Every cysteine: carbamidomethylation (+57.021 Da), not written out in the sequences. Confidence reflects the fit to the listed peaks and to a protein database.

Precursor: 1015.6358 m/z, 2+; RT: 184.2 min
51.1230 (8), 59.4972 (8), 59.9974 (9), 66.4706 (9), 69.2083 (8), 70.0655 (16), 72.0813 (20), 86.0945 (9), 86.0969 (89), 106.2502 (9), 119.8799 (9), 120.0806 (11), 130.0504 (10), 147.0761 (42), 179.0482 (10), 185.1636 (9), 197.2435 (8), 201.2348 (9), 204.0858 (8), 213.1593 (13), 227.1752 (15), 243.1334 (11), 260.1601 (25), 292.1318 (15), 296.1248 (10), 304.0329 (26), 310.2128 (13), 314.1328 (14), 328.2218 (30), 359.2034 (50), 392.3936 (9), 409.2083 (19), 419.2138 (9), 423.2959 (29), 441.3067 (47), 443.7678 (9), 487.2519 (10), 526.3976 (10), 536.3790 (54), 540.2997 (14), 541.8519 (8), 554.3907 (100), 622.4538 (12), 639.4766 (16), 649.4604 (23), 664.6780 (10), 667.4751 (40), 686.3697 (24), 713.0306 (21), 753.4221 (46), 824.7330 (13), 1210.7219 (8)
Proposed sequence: LITLLLPLLLSSPPSLPSR
Certainty: 90%
PTMs: none
Chemical formula: C96H168N22O25
Calculated mass: 2029.2551 Da
Mass error: +1.0 ppm
Explained intensity: 55%
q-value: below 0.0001
Protein's organism: Cryptococcus neoformans
Matched peaks: 359.2034 y3 +PSR, 753.4221 y7, 227.1752 b2 +LI, 328.2218 b3 +T, 441.3067 b4 +L, 554.3907 b5 +L, 667.4751 b6 +L, 310.2128 b3-H2O, 423.2959 b4-H2O, 536.3790 b5-H2O, 649.4604 b6-H2O, 526.3976 a5, 639.4766 a6, 70.0655 imm. P, 86.0969 imm. L/I

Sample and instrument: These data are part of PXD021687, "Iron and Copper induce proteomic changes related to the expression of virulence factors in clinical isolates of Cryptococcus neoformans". The material is from Cryptococcus neoformans VNI. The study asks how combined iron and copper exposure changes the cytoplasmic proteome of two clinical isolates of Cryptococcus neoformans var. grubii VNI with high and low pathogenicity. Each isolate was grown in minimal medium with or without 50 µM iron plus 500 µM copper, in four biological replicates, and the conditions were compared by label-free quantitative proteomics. Experimental condition: strain: clinical isolate 2807 (VNI); material: cytoplasmic protein extract of yeast cells; medium: minimal medium. The digesting enzyme was trypsin. Tandem mass spectra were obtained on Q Exactive HF.